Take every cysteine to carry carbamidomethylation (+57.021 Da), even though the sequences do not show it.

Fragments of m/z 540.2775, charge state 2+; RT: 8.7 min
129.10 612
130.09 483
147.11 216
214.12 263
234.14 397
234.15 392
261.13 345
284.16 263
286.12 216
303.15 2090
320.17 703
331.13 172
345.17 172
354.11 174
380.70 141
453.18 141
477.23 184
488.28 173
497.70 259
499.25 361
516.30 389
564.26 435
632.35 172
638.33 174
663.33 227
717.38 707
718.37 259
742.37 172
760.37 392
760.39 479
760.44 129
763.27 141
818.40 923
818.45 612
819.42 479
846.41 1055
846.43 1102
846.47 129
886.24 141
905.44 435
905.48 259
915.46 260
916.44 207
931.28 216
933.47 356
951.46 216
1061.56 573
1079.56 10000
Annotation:
m/z 147.11: y1+
m/z 234.14: y2+
m/z 477.23: y5+
m/z 564.26: y6+
m/z 663.33: y7+
m/z 760.39: y8+
m/z 380.70: y8++
m/z 320.17: b2+
m/z 516.30: b4+
m/z 717.38: b7+
m/z 846.41: b8+
m/z 129.10: y1-H2O+
m/z 130.09: y1-NH3+
m/z 345.17: y3-H2O+
m/z 742.37: y8-H2O+
m/z 303.15: b2-NH3+
m/z 284.16: PVS internal
m/z 331.13: SGGE internal
Putative peptide: YRPVSGGESK, 99%
Mods: none | Calculated mass: 1078.5407 Da | Precursor error: -0.3 ppm | Intensity explained: 31% | Bond coverage: 7 of 9 | From protein: Collagen alpha-1(XII) chain (Col12a1, Q60847) | Location: 757-766 | Stretches of unproven order: Y1-R2

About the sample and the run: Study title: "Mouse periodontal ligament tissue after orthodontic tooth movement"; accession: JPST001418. The sample was taken from Mus musculus. The sample: strain: C57BL/6J; material: periodontal ligament, distal side (tension); treatment: orthodontic tooth movement (Ni-Ti coil spring, 25 gf); time: 14 days. Digestion was done with trypsin. Acquired on TripleTOF 5600.